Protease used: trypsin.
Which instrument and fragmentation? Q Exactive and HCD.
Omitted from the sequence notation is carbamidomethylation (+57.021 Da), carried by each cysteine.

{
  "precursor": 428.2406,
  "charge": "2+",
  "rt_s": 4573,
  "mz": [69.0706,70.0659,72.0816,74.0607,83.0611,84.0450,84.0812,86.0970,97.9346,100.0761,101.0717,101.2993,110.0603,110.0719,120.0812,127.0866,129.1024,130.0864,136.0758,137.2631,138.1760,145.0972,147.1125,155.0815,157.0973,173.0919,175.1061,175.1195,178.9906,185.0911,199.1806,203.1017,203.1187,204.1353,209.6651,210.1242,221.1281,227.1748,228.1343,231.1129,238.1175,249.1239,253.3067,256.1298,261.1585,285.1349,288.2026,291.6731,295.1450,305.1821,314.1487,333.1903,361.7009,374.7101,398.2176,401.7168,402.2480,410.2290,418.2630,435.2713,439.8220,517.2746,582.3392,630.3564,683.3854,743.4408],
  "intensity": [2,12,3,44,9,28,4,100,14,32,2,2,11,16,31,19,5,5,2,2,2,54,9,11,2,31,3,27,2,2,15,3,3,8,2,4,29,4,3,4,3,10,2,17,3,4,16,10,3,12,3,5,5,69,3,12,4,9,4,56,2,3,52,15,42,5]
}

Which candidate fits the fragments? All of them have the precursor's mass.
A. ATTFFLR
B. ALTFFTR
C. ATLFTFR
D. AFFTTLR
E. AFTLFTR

Best fit: A
In terms of matched b and y ions, the counts are 7 for A, 1 for B, 3 for C, 2 for D and 1 for E.

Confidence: 98%
Ion assignments: imm(T) (74.0607); imm(L/I) (86.0970); imm(F) (120.0812); a2 (145.0972); b2-H2O (155.0815); b2 (173.0919); TT-CO internal (175.1061); y1 (175.1195); TT-H2O internal (185.0911); TT internal (203.1017); TF-CO internal (221.1281); TF-H2O internal (231.1129); TF internal (249.1239); b3-H2O (256.1298); FL internal (261.1585); y2 (288.2026); y4^2 (291.6731); FF internal (295.1450); y5-H2O^2 (333.1903); y3 (435.2713); y4 (582.3392); y5 (683.3854)